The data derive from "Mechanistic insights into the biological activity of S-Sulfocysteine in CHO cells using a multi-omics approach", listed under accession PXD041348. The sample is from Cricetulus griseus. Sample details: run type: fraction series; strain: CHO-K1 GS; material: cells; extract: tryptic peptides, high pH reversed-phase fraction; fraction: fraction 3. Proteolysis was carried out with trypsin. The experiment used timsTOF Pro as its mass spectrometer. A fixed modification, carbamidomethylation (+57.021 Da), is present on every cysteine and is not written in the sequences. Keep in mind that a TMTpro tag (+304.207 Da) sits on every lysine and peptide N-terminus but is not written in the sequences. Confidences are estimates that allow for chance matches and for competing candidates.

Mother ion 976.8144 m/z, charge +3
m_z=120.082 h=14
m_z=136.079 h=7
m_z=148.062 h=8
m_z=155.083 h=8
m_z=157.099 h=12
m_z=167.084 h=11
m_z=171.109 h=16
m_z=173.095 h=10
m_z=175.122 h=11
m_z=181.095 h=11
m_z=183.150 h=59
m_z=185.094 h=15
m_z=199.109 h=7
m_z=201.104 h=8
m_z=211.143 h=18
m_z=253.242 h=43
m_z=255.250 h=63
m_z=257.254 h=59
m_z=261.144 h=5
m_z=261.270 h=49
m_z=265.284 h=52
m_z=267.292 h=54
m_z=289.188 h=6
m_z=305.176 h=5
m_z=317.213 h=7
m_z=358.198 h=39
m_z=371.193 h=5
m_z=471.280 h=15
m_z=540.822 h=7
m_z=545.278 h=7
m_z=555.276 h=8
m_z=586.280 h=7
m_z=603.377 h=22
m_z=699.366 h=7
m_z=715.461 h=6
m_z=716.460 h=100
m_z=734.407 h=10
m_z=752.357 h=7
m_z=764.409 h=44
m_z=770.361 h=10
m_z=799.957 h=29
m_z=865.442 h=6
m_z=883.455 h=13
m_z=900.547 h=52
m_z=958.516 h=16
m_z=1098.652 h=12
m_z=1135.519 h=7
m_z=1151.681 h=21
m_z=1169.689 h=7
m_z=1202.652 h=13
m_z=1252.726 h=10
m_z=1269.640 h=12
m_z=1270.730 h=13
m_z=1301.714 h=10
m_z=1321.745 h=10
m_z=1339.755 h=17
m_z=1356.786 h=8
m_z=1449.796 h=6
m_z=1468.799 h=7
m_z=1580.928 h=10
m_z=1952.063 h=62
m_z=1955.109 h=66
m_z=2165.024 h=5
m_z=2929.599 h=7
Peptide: GTATEPPMLVSVFCQTENVQMER
Confidence: tentative
Fragment ions:
  120.082 F immonium
  175.122 y1
  764.409 b5
  958.516 b7
  1202.652 b9
  1301.714 b10
  2165.024 y18